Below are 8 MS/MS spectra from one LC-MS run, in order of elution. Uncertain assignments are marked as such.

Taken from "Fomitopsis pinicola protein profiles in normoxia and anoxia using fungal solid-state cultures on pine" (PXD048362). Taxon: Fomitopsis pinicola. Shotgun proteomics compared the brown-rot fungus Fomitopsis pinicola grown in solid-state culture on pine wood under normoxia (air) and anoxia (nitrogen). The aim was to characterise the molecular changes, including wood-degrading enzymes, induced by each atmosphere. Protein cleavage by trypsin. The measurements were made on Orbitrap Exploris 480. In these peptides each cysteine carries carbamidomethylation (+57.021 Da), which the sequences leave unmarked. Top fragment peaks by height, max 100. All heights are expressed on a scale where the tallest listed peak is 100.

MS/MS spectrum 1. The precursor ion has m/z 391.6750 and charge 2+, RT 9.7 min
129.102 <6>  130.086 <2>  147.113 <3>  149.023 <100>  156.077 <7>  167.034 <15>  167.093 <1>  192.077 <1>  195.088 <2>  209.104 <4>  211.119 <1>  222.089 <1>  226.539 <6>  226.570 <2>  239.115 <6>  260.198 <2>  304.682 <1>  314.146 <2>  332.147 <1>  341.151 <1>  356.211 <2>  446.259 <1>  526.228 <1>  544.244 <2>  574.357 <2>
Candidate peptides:
- THTEGTH (prob. 80%)
- anything else (prob. 20%)
Ion assignments: 156.077 y1, 211.119 a2, 239.115 b2, 314.146 y3, 332.147 y6-H2O^2, 341.151 y6^2, 526.228 b5, 544.244 y5

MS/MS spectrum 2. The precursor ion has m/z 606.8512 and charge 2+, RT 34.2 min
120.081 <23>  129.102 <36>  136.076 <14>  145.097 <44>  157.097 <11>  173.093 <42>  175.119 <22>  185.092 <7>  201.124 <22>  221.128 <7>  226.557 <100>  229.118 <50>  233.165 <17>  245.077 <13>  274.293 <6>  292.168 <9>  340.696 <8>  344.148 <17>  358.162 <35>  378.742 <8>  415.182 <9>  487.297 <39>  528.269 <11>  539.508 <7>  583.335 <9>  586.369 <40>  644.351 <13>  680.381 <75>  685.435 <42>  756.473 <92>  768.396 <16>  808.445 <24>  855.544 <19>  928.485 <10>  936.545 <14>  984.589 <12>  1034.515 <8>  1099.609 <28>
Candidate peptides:
- IDEVAVVPSKR (prob. 99%)
Error: +0.4 ppm; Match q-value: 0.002; From protein: 40S ribosomal protein S17 (DAEQUDRAFT_699665, A0A165L032); Specificity: one end was not made by the enzyme; Order not fixed by the main ion series: P8-K10
Ion assignments: 157.097 internal-PS-CO, 175.119 y1, 185.092 internal-PS, 201.124 a2, 229.118 b2, 245.077 internal-DE, 344.148 internal-DEV, 358.162 b3, 378.742 y7^2, 415.182 internal-DEVA, 487.297 y4, 528.269 b5, 586.369 y5, 685.435 y6, 756.473 y7, 855.544 y8, 984.589 y9, 1099.609 y10

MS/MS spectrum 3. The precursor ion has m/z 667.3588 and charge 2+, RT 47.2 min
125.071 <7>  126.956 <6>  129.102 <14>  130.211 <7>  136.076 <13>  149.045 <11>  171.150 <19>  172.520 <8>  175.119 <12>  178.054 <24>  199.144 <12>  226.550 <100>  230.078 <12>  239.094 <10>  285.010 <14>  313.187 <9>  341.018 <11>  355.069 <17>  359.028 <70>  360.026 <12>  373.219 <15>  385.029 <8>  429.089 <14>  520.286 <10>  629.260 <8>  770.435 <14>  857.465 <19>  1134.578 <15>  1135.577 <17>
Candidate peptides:
- VVNYSHLFPTR picked at isotope +1 (prob. 99%)
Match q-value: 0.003; From protein: FAD-binding PCMH-type domain-containing protein (FOMPIDRAFT_90942, S8FYJ2); Order not fixed by the main ion series: H6-L7, P9-T10
Ion assignments: 136.076 immonium Y, 171.150 a2, 175.119 y1, 199.144 b2, 313.187 b3, 373.219 y3, 520.286 y4, 770.435 y6, 857.465 y7, 1134.578 y9, 1135.577 y9 M+1

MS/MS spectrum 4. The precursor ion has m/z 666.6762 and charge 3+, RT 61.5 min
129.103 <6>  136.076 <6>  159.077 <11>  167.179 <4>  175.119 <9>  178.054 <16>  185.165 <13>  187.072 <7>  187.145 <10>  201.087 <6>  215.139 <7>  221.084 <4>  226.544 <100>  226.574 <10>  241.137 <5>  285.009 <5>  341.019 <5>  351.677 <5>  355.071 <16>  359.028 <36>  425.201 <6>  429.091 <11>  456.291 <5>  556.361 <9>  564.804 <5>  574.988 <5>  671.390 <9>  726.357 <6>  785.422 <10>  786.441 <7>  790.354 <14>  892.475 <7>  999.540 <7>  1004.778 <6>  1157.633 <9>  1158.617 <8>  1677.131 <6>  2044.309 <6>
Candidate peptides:
- DAQELAELETLNN(+0.98)GKPVR (prob. 85%)
- anything else (prob. 15%)
Error: +0.1 ppm; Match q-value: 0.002; Order not fixed by the main ion series: D1-A2, Q3-L8, T10-L11, G14-V17
Ion assignments: 159.077 a2, 175.119 y1, 187.072 b2, 556.361 y5, 564.804 y10^2, 671.390 y6, 785.422 y7, 999.540 y9

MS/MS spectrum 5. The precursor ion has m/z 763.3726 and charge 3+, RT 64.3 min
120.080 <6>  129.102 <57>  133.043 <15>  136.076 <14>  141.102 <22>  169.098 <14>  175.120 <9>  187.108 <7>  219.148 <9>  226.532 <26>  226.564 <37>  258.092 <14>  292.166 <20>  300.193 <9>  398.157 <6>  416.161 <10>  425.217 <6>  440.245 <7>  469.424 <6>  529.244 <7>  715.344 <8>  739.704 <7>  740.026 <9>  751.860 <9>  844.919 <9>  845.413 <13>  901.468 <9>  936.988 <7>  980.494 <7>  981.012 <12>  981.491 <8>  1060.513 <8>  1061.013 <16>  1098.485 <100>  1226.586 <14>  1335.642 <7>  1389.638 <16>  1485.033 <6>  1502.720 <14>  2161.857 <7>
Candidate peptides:
- APCSALSVIYKPNGEFESYR (prob. 99%)
Error: +0.7 ppm; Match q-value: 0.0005; From protein: Alcohol dehydrogenase iron-type/glycerol dehydrogenase GldA domain-containing protein (FOMPIDRAFT_1024639, S8FJF4); Specificity: one end was not made by the enzyme; Order not fixed by the main ion series: A1-P2, S7-V8, P12-E17, S18-Y19
Ion assignments: 120.080 immonium F, 133.043 immonium C(cam), 136.076 immonium Y, 141.102 a2, 169.098 b2, 175.120 y1, 187.108 internal-SV, 258.092 internal-PC, 292.166 internal-YK, 300.193 internal-LSV, 398.157 b4-H2O, 416.161 b4, 425.217 y3, 529.244 internal-PCSAL, 751.860 y12^2, 844.919 y14^2, 845.413 y14^2 M+1, 901.468 y15^2, 936.988 y16^2, 980.494 y17^2, 1060.513 y18^2, 1061.013 y18^2 M+1, 1098.485 y9, 1226.586 y10, 1389.638 y11, 1502.720 y12

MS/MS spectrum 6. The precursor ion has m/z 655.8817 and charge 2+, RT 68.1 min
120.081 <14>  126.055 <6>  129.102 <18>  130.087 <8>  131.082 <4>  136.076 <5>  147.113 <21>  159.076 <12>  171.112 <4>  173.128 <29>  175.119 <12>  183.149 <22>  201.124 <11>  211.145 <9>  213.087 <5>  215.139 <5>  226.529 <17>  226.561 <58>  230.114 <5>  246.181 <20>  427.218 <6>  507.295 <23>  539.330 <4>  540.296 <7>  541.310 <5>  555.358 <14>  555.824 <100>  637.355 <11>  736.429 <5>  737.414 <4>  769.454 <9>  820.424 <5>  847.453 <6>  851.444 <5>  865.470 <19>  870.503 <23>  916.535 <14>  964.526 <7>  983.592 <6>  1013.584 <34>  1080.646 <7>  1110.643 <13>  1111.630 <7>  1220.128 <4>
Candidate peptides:
- TGAPLTDVPGLIR picked at isotope +1 (prob. 90%)
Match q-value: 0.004; From protein: Pentacotripeptide-repeat region of PRORP domain-containing protein (FOMPIDRAFT_1033081, S8DUT8); Order not fixed by the main ion series: T1-G2, D7-V8, P9-I12
Ion assignments: 131.082 a2, 159.076 b2, 175.119 y1, 230.114 b3, 555.358 y5, 769.454 y7, 870.503 y8, 983.592 y9, 1080.646 y10

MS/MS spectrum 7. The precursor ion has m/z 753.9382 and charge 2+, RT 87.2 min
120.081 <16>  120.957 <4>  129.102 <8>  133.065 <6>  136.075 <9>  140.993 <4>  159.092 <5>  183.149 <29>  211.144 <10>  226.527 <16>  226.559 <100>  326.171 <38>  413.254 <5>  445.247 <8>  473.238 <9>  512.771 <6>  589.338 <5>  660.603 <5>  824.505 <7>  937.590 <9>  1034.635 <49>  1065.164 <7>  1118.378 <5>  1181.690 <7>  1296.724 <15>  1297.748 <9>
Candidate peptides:
- PIDFPIAPTVALPR (prob. 65%)
- PIDFPIAPTVAIPR (prob. 25%)
Ion assignments, assuming the first: 120.081 immonium F, 183.149 a2, 211.144 b2, 326.171 b3, 445.247 a4, 473.238 b4, 824.505 y8, 937.590 y9, 1034.635 y10, 1181.690 y11, 1296.724 y12

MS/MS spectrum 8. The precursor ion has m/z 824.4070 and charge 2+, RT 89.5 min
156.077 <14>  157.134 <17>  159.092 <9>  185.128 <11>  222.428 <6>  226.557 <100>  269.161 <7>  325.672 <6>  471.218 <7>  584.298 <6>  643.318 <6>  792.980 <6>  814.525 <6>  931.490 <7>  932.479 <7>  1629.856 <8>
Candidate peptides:
- ALENTGMFTVLSDIH (prob. 90%)
Error: +1.2 ppm; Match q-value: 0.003; From protein: Glutamate decarboxylase (FOMPIDRAFT_1056929, S8ESI2); Specificity: one end was not made by the enzyme; Order not fixed by the main ion series: A1-L2, E3-M7, F8-V10, S12-D13
Ion assignments: 156.077 y1, 157.134 a2, 185.128 b2, 269.161 y2, 471.218 y4, 584.298 y5, 931.490 y8